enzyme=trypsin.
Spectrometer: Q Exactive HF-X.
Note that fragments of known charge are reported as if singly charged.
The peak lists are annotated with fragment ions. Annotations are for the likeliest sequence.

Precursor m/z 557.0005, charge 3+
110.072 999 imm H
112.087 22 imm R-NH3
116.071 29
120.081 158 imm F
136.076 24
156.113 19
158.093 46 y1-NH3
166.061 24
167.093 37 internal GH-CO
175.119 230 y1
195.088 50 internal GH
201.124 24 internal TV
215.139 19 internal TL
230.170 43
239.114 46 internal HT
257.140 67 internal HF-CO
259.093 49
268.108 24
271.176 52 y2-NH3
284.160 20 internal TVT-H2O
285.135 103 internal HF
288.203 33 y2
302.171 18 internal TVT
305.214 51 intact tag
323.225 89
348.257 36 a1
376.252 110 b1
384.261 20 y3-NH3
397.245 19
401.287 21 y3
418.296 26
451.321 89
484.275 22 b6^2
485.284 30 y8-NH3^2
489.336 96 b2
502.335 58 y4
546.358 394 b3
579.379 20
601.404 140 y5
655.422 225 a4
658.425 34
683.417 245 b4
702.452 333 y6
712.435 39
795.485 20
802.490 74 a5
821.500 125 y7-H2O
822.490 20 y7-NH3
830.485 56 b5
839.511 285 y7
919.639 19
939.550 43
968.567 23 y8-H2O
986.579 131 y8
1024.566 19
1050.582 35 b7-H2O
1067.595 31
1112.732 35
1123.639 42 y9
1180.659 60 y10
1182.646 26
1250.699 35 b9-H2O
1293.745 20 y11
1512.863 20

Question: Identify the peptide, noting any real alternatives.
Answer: (+304.21)-ALGHFHTVTLLR, probability 0.99

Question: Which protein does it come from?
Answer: Basement membrane-specific heparan sulfate proteoglycan core protein (HSPG2, P98160), residues 3753 to 3764.

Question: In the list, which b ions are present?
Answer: b1, b2, b3, b4, b5 and b6.